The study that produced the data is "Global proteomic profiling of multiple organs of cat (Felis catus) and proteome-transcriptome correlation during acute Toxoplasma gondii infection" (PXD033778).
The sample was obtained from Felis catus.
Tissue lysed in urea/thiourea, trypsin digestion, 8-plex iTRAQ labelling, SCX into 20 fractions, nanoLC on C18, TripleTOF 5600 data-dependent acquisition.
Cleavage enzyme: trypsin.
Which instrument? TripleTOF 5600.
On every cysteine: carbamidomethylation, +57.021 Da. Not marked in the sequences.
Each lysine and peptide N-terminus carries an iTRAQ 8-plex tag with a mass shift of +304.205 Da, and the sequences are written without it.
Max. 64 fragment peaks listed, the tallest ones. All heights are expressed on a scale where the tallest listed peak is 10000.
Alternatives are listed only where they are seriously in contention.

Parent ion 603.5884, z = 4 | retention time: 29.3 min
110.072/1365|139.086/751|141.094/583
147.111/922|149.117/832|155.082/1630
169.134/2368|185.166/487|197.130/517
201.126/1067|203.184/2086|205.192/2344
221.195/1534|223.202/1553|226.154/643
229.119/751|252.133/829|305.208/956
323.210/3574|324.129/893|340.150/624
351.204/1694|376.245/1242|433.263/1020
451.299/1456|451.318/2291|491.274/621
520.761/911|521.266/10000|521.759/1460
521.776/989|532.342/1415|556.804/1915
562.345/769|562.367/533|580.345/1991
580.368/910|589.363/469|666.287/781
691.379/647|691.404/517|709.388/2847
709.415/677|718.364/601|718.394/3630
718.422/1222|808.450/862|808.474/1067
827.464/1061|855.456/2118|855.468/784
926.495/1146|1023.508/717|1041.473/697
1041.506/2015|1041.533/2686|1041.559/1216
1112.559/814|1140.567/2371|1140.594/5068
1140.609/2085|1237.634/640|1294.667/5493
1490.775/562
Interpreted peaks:
451.32 → y1
580.37 → y2
709.42 → y3
808.47 → y4
376.25 → b1
433.26 → b2
532.34 → b3
589.36 → b4
718.39 → b5
855.47 → b6
926.50 → b7
1041.53 → b8
521.27 → b8++
1140.59 → b9
1237.63 → b10
1294.67 → b11
1490.78 → b13
562.35 → y2-H2O
691.40 → y3-H2O
1023.51 → b8-H2O
827.46 → a6
155.08 → PG internal
169.13 → VP-CO internal
197.13 → VP internal
229.12 → VE internal
252.13 → PGP internal
324.13 → GEH internal
351.20 → VPGP internal
110.07 → immonium H
Likeliest peptide: AGVGEHADVPGPVIVEEK
How sure: 99%
Could also be: none
Modifications: only the fixed ones
Calculated mass: 2410.3317 Da
Error: -3.0 ppm
Share of listed intensity explained: 53%
Bond coverage: 16 of 17
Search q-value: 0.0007
Protein match: Titin (TTN, A0ABI8A553)
Residues: 25062-25079
Neutral mass: 2410.324 Da
Residues whose order the peaks leave open: P12-V13